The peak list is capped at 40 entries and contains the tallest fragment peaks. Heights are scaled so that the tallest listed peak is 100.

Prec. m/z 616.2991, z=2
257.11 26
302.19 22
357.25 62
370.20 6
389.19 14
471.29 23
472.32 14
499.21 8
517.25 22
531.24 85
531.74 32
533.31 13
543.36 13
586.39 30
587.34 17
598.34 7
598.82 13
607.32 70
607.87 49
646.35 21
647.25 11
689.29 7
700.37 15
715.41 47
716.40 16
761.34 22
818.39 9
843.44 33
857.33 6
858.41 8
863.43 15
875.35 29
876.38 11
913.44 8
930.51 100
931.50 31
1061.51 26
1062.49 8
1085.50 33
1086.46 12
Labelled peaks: 357.25 [y3 +PLK], 471.29 [y4 +N], 586.39 [y5 +D], 715.41 [y6 +E], 843.44 [y7 +Q], 930.51 [y8 +S], 1061.51 [y9 +M], 531.24 [y9++], 302.19 [b3 +GLM], 389.19 [b4 +S], 517.25 [b5 +Q], 646.35 [b6 +E], 761.34 [b7 +D], 875.35 [b8 +N], 1085.50 [b10 +PL], 913.44 [y8-NH3], 499.21 [b5-H2O], 857.33 [b8-H2O], 858.41 [b8-NH3], 607.32 [parent-H2O++], 647.25 [b6 iso1], 716.40 [y6 iso1], 876.38 [b8 iso1], 931.50 [y8 iso1], 1062.49 [y9 iso1], 1086.46 [b10 iso1]
Best candidate: GLMSQEDNPLK
How sure: high
Other possibilities: nothing close
Modifications: none
Chemical formula: C51H86N14O19S
Precursor error: -6.3 ppm
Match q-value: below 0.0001
Taxon: Prymnesium parvum
Neutral mass: 1230.584 Da
Order not fixed by the main ion series: G1-L2, P9-L10

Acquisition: Species of origin: Prymnesium parvum. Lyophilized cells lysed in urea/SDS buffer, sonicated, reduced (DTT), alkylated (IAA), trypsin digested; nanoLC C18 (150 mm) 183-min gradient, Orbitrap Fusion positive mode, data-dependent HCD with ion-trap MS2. Experimental condition: strain: 12B1; material: lyophilized cell pellet; extract: tryptic peptides (urea/SDS lysate). Digestion was done with trypsin. MS/MS on Orbitrap Fusion, fragmentation by CID. The fragment scans are low resolution (about ±0.5 m/z).